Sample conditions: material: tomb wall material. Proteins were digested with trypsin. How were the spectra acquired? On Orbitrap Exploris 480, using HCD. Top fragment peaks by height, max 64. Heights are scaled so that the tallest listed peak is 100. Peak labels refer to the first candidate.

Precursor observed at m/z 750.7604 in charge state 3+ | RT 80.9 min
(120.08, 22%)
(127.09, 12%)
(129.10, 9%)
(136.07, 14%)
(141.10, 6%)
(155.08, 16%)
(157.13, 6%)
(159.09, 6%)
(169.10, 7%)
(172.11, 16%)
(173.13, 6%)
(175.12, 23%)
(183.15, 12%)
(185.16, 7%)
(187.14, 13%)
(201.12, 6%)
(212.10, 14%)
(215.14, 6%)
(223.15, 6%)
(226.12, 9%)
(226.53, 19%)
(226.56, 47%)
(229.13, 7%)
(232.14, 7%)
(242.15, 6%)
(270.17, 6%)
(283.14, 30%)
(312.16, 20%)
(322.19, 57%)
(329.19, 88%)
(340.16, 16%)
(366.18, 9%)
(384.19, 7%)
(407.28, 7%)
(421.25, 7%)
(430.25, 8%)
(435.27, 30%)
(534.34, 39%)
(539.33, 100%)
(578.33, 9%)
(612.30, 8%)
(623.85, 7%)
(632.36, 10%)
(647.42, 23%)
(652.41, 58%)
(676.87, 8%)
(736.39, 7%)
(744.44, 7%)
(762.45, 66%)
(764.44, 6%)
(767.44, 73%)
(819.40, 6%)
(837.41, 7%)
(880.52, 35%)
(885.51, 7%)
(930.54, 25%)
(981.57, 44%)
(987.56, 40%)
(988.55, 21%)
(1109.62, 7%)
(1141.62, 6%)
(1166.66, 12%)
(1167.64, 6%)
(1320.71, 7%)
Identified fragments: -
Best match: unidentified